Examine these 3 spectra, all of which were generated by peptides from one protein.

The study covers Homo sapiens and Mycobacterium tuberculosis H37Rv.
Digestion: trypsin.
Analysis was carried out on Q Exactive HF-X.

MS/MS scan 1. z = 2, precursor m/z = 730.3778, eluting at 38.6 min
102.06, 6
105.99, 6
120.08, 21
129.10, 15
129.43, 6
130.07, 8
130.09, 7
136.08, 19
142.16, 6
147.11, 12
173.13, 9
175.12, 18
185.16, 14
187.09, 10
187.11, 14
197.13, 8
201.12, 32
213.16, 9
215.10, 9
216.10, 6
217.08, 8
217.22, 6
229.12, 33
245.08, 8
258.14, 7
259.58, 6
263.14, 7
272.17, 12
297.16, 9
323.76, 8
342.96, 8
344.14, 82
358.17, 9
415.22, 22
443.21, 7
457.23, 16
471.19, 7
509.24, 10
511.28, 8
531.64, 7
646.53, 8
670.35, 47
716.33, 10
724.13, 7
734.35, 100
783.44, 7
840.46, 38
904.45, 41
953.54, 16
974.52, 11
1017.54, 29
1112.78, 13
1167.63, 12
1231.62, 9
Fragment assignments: 147.11 y1 +K, 509.24 y4 +NTM(ox), 734.35 y6 +PQ, 904.45 y8 +GL, 1017.54 y9 +L, 229.12 b2 +VE, 344.14 b3 +D, 443.21 b4 +V, 129.10 y1-H2O, 130.09 y1-NH3, 670.35 y6-CH4SO, 716.33 y6-H2O, 415.22 y7-H2O^2+, 840.46 y8-CH4SO, 953.54 y9-CH4SO, 1167.63 y11-CH4SO, 201.12 a2, 185.16 int(VL-CO), 187.11 int(DV-CO), 213.16 int(VL), 215.10 int(DV), 216.10 int(NT), 217.08 int(ED-CO), 245.08 int(ED), 457.23 int(EDVL), 102.06 immonium E
ID: VEDVLGLPQNTM(ox)K, 99%

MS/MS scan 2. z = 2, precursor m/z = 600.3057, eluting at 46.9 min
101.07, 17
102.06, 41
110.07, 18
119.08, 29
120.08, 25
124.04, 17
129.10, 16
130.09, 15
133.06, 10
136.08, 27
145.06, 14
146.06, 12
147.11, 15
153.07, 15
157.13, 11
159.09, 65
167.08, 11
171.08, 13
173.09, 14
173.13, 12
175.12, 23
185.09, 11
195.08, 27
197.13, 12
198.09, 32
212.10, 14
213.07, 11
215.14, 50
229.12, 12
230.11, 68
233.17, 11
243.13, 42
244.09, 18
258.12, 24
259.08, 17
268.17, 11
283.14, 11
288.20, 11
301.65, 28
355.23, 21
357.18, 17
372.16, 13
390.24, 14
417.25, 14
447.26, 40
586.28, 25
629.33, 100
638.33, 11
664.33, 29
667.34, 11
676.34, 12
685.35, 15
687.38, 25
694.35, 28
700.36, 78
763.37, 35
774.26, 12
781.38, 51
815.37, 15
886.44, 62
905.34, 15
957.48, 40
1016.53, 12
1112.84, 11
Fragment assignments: 175.12 y1 +R, 288.20 y2 +I, 417.25 y3 +E, 629.33 y5 +PD, 700.36 y6 +A, 886.44 y7 +W, 957.48 y8 +A, 243.13 b2 +EL, 102.06 a1, 215.14 a2, 159.09 immonium W
ID: ELAWAPDEIR, 99%

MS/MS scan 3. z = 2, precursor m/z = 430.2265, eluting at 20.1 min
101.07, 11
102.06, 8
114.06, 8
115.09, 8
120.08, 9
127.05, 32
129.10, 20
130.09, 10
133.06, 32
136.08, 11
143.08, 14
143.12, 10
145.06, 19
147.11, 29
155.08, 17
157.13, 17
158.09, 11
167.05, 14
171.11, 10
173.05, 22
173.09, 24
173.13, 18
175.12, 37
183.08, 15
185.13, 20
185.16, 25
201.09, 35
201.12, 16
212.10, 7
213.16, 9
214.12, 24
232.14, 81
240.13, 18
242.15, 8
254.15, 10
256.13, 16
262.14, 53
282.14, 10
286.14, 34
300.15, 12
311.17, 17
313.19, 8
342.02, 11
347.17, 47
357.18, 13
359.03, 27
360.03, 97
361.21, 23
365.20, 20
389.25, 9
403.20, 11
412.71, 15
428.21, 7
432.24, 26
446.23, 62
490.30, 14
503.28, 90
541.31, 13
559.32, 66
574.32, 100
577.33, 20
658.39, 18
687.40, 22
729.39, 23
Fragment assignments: 147.11 y1 +K, 262.14 y2 +D, 361.21 y3 +V, 432.24 y4 +A, 503.28 y5 +A, 574.32 y6 +A, 687.40 y7 +L, 173.05 b2 +GD, 286.14 b3 +L, 357.18 b4 +A, 428.21 b5 +A, 129.10 y1-H2O, 130.09 y1-NH3, 145.06 a2, 214.12 int(AAA), 242.15 int(AAV), 313.19 int(AAAV)
ID: GDLAAAVDK, 90%
Likely co-fragmented peptide: EAVLVDGR (2+, m/z 429.74): 175.12 y1, 201.09 b2, 232.14 y2, 300.15 b3, 347.17 y3, 446.23 y4, 559.32 y5, 658.39 y6

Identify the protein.
Malate synthase G (glcB, P9WK17, Mycobacterium tuberculosis).

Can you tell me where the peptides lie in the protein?
GDLAAAVDK (297-305), VEDVLGLPQNTMK (416-428), ELAWAPDEIR (586-595).

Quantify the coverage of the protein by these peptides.
32 of 741 residues; coverage 4%.